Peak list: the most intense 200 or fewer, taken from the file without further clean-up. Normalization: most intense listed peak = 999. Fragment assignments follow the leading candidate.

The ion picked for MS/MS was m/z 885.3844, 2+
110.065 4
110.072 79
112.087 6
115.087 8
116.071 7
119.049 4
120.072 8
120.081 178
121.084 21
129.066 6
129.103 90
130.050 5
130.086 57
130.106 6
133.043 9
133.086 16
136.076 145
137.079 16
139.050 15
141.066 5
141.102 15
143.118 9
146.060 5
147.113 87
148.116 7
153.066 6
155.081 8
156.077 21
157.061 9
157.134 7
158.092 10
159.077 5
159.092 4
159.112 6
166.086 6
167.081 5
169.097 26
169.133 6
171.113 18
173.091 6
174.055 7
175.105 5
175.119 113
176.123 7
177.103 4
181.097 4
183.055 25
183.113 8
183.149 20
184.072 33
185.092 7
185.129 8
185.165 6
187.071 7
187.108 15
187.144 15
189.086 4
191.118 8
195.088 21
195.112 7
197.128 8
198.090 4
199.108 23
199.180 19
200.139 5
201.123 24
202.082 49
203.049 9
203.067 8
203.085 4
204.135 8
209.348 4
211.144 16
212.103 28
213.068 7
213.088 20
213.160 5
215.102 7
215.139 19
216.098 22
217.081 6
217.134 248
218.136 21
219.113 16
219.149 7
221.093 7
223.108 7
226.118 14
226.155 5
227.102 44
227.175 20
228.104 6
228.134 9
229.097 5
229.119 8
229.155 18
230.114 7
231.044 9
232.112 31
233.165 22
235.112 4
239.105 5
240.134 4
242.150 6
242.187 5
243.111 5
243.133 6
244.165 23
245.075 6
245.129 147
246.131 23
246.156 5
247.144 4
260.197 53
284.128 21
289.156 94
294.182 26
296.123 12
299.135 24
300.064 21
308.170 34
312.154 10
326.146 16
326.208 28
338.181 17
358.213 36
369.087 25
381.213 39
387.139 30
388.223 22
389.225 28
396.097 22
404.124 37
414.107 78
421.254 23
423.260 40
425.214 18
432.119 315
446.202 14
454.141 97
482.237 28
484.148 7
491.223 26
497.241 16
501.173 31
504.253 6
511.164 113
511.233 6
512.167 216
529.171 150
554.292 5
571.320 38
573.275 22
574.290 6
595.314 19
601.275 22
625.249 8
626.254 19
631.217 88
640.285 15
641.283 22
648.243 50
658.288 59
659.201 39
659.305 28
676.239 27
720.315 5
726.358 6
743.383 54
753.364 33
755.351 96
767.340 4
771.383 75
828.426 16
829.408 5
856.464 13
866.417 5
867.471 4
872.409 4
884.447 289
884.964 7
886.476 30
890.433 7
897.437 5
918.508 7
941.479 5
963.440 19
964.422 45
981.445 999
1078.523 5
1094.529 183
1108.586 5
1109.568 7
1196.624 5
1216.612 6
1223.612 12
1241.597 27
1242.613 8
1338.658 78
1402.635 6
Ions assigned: 981.445 [y8]; 432.119 [b4]; 217.134 [internal-PF-CO]; 1094.529 [y9]; 120.081 [immonium F]; 529.171 [b5]; 245.129 [internal-PF]; 136.076 [immonium Y]; 511.164 [b5-H2O]; 175.119 [y1]; 755.351 [y6]; 414.107 [b4-H2O]; 1338.658 [y11]; 648.243 [a6]; 202.082 [internal-SN]; 964.422 [y8-NH3]; 227.102 [internal-PE]; 404.124 [a4]; 358.213 [internal-PFL]; 184.072 [internal-SN-H2O]; 501.173 [a5]; 212.103 [internal-NP]; 482.237 [y4]; 676.239 [b6]; 1241.597 [y10]; 491.223 [y8 2+]; 299.135 [internal-SNP]; 199.108 [internal-PE-CO]; 246.131 [internal-PF isotope]; 218.136 [internal-PF-CO isotope]; 300.064 [b3-H2O]; 121.084 [immonium F isotope]; 183.149 [internal-LP-CO]; 595.314 [y5]; 963.440 [y8-H2O]; 171.113 [internal-LG]; 425.214 [y3]; 338.181 [y2]; 211.144 [internal-LP]; 137.079 [immonium Y isotope]; 446.202 [internal-SNPF]; 158.092 [y1-NH3]; 143.118 [internal-LG-CO]; 133.043 [immonium C(cam)]; 203.049 [a2]; 231.044 [b2]; 176.123 [y1 isotope]; 112.087 [immonium R-NH3]; 228.104 [internal-PE isotope]; 203.085 [internal-SN isotope]
Candidate peptides: {"C[Pyro-carbamidomethyl]SSNPFLPEC[Carbamidomethyl]LGSYR": "moderate"}
Measured neutral mass: 1768.754 Da

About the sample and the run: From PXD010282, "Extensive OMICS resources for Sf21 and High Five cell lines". Organisms in this study: Spodoptera frugiperda and Trichoplusia ni. Conditions of this sample: strain: Sf21; material: cells; extract: tryptic peptides, high pH reversed-phase prefractionated; method: MaxQuant Andromeda peak list, HCD FTMS. The protease used was trypsin. Fragment peaks have been charge-reduced to 1+ wherever their charge could be determined.